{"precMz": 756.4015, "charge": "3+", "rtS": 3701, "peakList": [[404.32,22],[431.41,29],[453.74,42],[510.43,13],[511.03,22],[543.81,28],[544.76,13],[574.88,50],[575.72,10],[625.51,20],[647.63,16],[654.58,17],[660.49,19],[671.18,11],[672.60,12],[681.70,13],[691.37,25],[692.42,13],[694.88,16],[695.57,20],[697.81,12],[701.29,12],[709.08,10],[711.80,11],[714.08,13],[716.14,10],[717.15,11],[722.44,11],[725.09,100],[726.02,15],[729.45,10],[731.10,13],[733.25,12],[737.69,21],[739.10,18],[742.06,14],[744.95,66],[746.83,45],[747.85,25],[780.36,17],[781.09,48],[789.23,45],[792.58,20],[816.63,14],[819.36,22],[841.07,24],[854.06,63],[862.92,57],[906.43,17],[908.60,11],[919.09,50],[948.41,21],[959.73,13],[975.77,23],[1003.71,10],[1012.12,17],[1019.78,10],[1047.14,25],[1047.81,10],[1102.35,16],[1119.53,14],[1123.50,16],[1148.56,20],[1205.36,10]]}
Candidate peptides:
1. MIMALVSDSALFNTREGRAGK, 40%
Neutral mass: 2266.183 Da
Fragment matches: 431.41 y4; 510.43 b10 2+; 660.49 y12 2+; 919.09 b17 2+; 948.41 b9; 1012.12 y19 2+; 1019.78 b10

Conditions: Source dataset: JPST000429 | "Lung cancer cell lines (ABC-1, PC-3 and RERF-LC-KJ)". Sample species: Homo sapiens. The sample: strain: RERF-LC-KJ; material: cells; health: lung adenocarcinoma. Protein cleavage by trypsin. Peptides were fragmented with CID and the spectra were recorded on LTQ Orbitrap. Expect fragment mass errors of up to 0.5 m/z.